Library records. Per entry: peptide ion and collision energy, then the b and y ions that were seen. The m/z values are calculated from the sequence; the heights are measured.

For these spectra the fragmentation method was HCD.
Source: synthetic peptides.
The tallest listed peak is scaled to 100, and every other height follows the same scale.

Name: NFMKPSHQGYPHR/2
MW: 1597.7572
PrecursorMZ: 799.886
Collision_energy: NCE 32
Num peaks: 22
175.119 9 y1
262.119 34 b2
393.159 17 b3
409.231 12 y3
447.720 2 y7^2
491.236 1 y8^2
539.763 10 y9^2
572.294 2 y4
603.810 10 y10^2
618.307 1 b5
629.315 8 y5
669.330 5 y11^2
742.864 1 y12^2
757.374 7 y6
842.398 1 b7
894.433 6 y7
981.465 6 y8
1078.518 100 y9
1190.541 3 b10
1206.613 12 y10
1337.653 7 y11
1424.653 2 b12

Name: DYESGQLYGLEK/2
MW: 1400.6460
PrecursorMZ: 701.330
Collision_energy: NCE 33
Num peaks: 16
147.113 19 y1
276.155 23 y2
279.098 88 b2
389.239 14 y3
408.140 26 b3
446.261 73 y4
495.172 5 b4
552.194 2 b5
609.324 63 y5
680.252 2 b6
722.408 43 y6
793.336 2 b7
850.467 10 y7
907.488 52 y8
994.520 100 y9
1123.563 50 y10

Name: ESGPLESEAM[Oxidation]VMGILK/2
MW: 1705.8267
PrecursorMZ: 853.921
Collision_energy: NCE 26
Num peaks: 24
147.113 11 y1
260.197 22 y2
373.281 4 y3
430.302 23 y4
484.240 11 b5
561.343 16 y5
613.283 17 b6
660.411 10 y6
700.315 4 b7
717.373 45 y13^2
745.883 40 y14^2
789.399 7 y15^2
807.447 10 y7
829.357 1 b8
878.484 27 y8
900.395 2 b9
1007.526 24 y9
1094.558 100 y10
1146.498 4 b11
1223.601 41 y11
1277.539 2 b12
1334.560 1 b13
1336.685 5 y12
1447.644 3 b14